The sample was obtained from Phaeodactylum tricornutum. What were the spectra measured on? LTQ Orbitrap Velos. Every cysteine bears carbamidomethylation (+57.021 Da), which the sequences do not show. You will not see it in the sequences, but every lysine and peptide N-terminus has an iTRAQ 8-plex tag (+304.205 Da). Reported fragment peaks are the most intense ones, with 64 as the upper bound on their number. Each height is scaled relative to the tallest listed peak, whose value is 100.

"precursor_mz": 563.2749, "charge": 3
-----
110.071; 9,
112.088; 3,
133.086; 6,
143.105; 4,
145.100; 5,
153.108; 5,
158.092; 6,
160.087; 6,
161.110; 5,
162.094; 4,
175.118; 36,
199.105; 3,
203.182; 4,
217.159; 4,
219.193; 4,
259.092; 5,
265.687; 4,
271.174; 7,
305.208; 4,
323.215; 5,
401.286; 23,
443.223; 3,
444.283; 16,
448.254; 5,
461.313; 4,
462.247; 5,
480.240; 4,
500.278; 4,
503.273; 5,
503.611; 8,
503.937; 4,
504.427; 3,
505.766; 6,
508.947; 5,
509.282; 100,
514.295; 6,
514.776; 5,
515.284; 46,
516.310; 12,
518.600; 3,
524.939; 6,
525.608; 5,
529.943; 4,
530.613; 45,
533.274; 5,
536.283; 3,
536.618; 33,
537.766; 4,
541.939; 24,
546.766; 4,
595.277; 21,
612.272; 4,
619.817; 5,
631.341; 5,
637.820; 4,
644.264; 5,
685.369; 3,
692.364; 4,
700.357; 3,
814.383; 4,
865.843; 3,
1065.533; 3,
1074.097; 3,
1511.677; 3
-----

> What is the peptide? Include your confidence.
RPM[+15.9949]ANS[+79.9663]DDLLR (0.90); RP[+15.9949]MANS[+79.9663]DDLLR (0.05)
Localization is not certain.

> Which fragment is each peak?
| m/z | ion |
|---|---|
| 112.088 | R-NH3 immonium |
| 158.092 | y1-NH3 |
| 175.118 | y1 |
| 271.174 | y2-NH3 |
| 305.208 | intact tag |
| 401.286 | y3 |
| 443.223 | y8-H3PO4^2 |
| 461.313 | b1 |
| 516.310 | y4 |
| 530.613 | p-H3PO4^3 |
| 537.766 | b7-H3PO4^2 |
| 541.939 | p-CH4SO^3 |
| 595.277 | b8-H3PO4^2 |
| 631.341 | y5 |
| 644.264 | b8^2 |
| 700.357 | y6-H3PO4 |

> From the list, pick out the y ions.
y1, y3, y4 and y5.

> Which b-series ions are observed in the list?
b1 and b8.

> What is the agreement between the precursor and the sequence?
Error in ppm: -2.3 (calculated m/z 563.2762).

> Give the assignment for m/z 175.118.
The peak at m/z 175.118 comes from y1, that is, the last residue (R), charge 1+.